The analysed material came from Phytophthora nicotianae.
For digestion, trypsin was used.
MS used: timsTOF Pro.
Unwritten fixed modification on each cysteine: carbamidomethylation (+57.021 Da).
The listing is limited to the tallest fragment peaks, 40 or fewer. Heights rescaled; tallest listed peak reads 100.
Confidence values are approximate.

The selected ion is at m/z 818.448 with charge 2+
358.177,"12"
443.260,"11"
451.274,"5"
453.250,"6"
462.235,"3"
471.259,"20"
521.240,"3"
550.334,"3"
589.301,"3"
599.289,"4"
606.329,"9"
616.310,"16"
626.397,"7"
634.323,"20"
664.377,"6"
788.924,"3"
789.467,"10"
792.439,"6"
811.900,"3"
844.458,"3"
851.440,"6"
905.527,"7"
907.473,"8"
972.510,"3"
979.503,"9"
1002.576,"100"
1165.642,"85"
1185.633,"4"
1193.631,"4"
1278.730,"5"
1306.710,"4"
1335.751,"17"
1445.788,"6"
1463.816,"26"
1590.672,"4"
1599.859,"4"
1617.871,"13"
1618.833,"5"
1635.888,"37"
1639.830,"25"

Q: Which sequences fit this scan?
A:
- ATQGIYPLQNVYIR: secure

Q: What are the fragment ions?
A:
358.18	b_4
451.27	y_3
453.25	b_5-H2O
462.24	int(QGIY)
471.26	b_5
550.33	y_4
606.33	a_6
616.31	b_6-H2O
634.32	b_6
664.38	y_5
792.44	y_6
844.46	b_8
905.53	y_7
972.51	b_9
1002.58	y_8
1165.64	y_9
1185.63	b_11
1278.73	y_10
1335.75	y_11
1463.82	y_12
1635.89	p

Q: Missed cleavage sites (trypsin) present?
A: No missed cleavages.